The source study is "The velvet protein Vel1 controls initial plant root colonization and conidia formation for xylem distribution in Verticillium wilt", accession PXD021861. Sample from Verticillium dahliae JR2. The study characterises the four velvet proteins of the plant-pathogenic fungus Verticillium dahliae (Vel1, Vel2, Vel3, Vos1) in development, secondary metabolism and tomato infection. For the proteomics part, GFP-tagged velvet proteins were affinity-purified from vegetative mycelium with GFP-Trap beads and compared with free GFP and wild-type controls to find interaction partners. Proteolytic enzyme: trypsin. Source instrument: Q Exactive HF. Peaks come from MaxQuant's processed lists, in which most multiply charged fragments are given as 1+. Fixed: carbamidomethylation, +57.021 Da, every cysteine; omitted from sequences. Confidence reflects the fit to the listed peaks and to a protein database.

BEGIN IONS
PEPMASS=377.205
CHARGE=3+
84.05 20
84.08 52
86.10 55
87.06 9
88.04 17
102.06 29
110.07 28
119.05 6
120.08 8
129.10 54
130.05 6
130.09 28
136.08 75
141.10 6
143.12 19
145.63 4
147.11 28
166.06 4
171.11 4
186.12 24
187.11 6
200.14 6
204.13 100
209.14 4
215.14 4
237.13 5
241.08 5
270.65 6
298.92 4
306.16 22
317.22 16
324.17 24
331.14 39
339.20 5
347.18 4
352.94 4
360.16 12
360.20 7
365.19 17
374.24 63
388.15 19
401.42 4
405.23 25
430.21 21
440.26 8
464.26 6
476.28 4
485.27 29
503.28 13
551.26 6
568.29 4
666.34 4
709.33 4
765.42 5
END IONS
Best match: NIHVYEGIGK (prob. 99%)
Mods: none
Calculated mass: 1128.5928 Da
Matched intensity: 72%
Bond coverage: 7 of 9
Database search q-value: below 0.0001
Annotated peaks:
204.13  y(2)
136.08  imm Y
374.24  y(4)
86.10  imm L/I
129.10  y(1)-H2O
84.08  imm K-NH3
485.27  y(5)-H2O
102.06  imm E
110.07  imm H
147.11  y(1)
130.09  y(1)-NH3
186.12  y(2)-H2O
84.05  imm E-H2O
143.12  internal GI-CO
365.19  b(3)
317.22  y(3)
503.28  y(5)
87.06  a(1)
200.14  a(2)
464.26  b(4)
187.11  y(2)-NH3
237.13  internal HV
765.42  y(7)
666.34  y(6)
171.11  internal GI
209.14  internal HV-CO
347.18  b(3)-H2O